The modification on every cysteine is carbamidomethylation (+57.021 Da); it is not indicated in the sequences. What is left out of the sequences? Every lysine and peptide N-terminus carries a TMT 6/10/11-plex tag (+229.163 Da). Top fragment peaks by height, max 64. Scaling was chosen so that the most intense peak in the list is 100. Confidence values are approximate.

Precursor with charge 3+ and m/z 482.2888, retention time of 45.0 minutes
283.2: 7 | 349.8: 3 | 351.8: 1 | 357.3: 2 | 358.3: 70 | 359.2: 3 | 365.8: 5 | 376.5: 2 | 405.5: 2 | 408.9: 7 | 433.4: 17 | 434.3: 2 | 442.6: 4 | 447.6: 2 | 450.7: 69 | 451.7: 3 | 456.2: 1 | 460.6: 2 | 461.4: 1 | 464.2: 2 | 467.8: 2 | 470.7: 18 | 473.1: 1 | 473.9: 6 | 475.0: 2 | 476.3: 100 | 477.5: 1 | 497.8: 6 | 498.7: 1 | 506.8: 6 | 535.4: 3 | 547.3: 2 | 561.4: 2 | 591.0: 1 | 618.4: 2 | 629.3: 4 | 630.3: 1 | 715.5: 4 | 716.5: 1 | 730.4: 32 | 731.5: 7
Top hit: SLAQTPGQGK - 0.99
PTMs: only the fixed ones | Monoisotopic mass: 1443.8451 Da | Share of listed intensity explained: 64% | Backbone bonds with an ion: 4 of 9 | Source protein: Protein piccolo (Pclo, Q9QYX7) | Protein positions: 328-337 | Taxon: Mus musculus | Observed mass: 1443.845 Da | Order not fixed by the main ion series: S1-Q4, P6-Q8
Ions assigned: [(358.3, "y5^2+ or y1-18"), (365.8, "b5^2+"), (376.5, "y1"), (408.9, "y6^2+"), (433.4, "y2"), (434.3, "y2 isotope"), (476.3, "precursor-18^3+"), (506.8, "b8^2+"), (535.4, "b9^2+"), (629.3, "b4"), (630.3, "b4 isotope"), (715.5, "y5"), (716.5, "y5 isotope"), (730.4, "b5"), (731.5, "b5 isotope")]

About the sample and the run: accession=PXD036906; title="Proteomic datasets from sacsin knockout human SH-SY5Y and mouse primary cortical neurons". Taxonomy: Mus musculus. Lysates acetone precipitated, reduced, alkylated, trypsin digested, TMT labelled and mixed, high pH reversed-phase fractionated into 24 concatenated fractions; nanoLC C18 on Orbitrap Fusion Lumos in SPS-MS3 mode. Proteins were subjected to digestion with trypsin. Acquired with CID fragmentation. Fragment tolerance: 0.5 m/z.